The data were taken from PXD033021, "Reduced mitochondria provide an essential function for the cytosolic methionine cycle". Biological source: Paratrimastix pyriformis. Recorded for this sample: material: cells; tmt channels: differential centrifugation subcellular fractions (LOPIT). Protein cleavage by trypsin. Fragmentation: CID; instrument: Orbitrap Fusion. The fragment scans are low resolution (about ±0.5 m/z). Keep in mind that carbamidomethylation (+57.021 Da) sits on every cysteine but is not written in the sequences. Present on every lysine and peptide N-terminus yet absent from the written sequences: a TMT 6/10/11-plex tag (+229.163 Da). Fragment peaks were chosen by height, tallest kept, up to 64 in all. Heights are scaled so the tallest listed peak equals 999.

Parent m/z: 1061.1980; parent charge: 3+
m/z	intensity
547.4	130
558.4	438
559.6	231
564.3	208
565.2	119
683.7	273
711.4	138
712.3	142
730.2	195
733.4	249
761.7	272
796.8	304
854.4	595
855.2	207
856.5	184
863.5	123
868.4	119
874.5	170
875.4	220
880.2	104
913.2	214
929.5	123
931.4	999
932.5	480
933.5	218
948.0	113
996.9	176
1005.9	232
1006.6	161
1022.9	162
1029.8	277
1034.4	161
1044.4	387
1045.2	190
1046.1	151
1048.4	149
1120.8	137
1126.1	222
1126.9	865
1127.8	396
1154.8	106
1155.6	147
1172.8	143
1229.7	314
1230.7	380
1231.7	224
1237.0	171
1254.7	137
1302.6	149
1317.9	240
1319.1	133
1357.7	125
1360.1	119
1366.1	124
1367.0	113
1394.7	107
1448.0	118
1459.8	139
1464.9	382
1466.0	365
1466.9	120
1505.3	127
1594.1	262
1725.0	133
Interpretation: TGGIPAQPWDIVGAMTQGQIGYM[Oxidation]FQNR (confident)
Elemental formula: C138[13C]4H218N37[15N]O41S2
Calculated monoisotopic mass: 3180.5688 Da
Precursor error: +1.1 ppm
From protein: Carbamate kinase (PAPYR_6208, A0ABQ8UFR7)
Position in protein: 69-95
Observed mass: 3180.572 Da
Peaks accounted for: 558.4 [b4], 564.3 [y4], 711.4 [y5], 761.7 [b13(2+)], 796.8 [b14(2+)], 854.4 [b7], 855.2 [b7 M+1], 874.5 [y6], 913.2 [b16(2+)], 931.4 [y7], 932.5 [y7 M+1], 1005.9 [b18(2+)], 1022.9 [y18(2+)], 1044.4 [y8], 1045.2 [y8 M+1], 1126.1 [b20(2+)], 1154.8 [b21(2+)], 1155.6 [y9-NH3 or y20-H2O(2+)], 1172.8 [y9], 1229.7 [y10], 1357.7 [y11], 1464.9 [b12], 1466.0 [b12 M+1]